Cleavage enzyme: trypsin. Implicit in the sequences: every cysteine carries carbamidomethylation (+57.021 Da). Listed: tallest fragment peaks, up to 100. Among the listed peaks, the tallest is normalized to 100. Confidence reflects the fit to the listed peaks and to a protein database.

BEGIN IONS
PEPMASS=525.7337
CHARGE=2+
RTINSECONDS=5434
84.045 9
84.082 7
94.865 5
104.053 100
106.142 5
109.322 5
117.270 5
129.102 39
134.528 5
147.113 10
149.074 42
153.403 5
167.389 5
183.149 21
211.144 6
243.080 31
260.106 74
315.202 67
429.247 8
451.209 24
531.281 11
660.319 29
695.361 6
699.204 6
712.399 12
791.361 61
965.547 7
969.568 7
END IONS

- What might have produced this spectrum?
  MQMESEPAK
How sure: very strong, 99%
Could also be: nothing close

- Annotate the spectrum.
  147.113 (y1), 315.202 (y3), 531.281 (y5), 660.319 (y6), 791.361 (y7), 260.106 (b2), 129.102 (y1-18), 451.209 (y8-18^2), 243.080 (b2-17), 84.045 (imm(E-18)), 84.082 (imm(K-17)), 104.053 (imm(M))

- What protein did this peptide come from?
  Chaperone protein ClpB (clpB, P71404, Helicobacter pylori), residues 400 to 408.

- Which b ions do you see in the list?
  b2.

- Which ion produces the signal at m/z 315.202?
  That peak, m/z 315.202, is y3: the last 3 residues (PAK), charge 1+.

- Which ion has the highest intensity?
  Identity of m/z 104.053: imm(M) - the immonium ion of methionine.